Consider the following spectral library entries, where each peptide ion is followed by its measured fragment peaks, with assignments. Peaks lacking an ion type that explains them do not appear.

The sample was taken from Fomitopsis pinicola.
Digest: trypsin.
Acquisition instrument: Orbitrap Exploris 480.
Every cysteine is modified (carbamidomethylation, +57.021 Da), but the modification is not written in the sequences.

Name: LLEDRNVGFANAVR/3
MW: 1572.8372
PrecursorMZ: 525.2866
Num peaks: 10
120.081 63 Imm-F
175.119 44 y1
199.181 50 a2
459.268 26 y4
530.307 32 y5
665.832 26 y12-NH3++
674.341 100 y12++
730.891 44 y13++
734.395 20 y7
897.479 19 b8
Probability correct: 0.99